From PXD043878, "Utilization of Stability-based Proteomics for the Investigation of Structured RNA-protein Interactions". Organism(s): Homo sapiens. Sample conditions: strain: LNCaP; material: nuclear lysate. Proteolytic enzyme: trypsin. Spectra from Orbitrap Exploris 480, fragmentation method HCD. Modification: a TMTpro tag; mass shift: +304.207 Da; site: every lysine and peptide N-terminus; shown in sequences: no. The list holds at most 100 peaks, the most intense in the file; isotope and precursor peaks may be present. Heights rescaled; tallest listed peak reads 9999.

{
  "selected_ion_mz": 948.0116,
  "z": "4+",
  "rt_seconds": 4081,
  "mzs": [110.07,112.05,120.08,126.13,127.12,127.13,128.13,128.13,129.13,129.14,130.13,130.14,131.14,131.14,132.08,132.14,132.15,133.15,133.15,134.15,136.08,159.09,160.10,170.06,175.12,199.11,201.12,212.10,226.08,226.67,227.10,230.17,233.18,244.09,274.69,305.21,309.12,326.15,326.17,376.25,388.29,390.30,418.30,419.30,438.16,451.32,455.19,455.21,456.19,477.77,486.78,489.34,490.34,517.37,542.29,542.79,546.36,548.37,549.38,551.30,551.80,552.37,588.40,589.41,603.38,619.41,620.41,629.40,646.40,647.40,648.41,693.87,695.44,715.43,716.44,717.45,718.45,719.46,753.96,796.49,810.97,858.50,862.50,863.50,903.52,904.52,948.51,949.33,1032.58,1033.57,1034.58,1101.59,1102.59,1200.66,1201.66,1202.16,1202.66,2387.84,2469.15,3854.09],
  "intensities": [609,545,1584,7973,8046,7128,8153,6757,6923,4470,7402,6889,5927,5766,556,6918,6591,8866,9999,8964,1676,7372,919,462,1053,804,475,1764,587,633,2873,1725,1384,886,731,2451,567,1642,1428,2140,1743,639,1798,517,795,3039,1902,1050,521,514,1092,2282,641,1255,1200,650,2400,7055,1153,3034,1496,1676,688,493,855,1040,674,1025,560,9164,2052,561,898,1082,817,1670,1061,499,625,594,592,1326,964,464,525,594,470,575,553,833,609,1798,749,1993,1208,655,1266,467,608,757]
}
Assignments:
451.32  y1
548.37  y2
274.69  y2++
695.44  y3
796.49  y4
810.97  y8++
376.25  b1
489.34  b2
546.36  b3
647.40  b4
858.50  b6
1101.59  b8
1200.66  b9
629.40  b4-H2O
619.41  a4
199.11  int TP
201.12  int SL
212.10  int PN
226.08  int NE-H2O
227.10  int PE
244.09  int NE
326.15  int PNN
326.17  int PEV
455.19  int PNNE
455.21  int PEVE
120.08  F immonium
136.08  Y immonium
159.09  W immonium
305.21  intact tag
126.13  reporter
127.12  reporter
127.13  reporter
128.13  reporter
128.13  reporter
129.13  reporter
129.14  reporter
130.13  reporter
130.14  reporter
131.14  reporter
131.14  reporter
132.14  reporter
132.15  reporter
133.15  reporter
133.15  reporter
134.15  reporter
160.10  W immonium isotope
456.19  int PNNE isotope
490.34  b2 isotope
549.38  y2 isotope
620.41  a4 isotope
648.41  b4 isotope
1102.59  b8 isotope
1201.66  b9 isotope
1202.66  b9 2nd isotope
Putative peptide: ALGTPNNEVWPEVESLQDYKNTFPK
Certainty: 99%
Molecular formula: C154[13C]21H269N35[15N]6O51 | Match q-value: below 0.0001 | Organism: Homo sapiens | Precursor neutral mass: 3788.017 Da | Order not shown by the fragments: P5-N6, N7-E8, W10-Q17, D18-N21